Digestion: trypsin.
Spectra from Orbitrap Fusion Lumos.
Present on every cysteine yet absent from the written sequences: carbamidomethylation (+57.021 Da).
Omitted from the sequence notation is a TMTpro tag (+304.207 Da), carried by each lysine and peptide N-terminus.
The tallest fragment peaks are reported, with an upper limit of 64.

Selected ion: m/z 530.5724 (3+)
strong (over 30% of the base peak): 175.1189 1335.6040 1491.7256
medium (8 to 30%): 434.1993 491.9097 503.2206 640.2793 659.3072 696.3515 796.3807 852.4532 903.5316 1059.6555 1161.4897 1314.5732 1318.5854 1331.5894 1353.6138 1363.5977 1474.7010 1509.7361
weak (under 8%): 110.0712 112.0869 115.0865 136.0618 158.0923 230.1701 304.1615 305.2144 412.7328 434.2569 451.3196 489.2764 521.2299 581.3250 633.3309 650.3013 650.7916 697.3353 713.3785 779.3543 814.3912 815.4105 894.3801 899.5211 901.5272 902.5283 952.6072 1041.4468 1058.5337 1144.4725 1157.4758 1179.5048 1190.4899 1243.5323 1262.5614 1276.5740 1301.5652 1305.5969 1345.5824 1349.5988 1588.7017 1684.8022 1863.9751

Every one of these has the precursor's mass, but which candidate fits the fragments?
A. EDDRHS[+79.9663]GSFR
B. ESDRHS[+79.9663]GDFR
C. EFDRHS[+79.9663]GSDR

Answer: C

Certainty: 98%
Peak annotations:
mz,ion
175.1189,y1
796.3807,y7-H3PO4
640.2793,y6-H3PO4
503.2206,y5-H3PO4
659.3072,b9-H3PO4++
852.4532,b4
696.3515,b3
434.1993,y4
434.2569,b1
1058.5337,b6-H3PO4
110.0712,imm H
158.0923,y1-NH3
112.0869,imm R-NH3
305.2144,whole tag
650.7916,b8++
581.3250,b2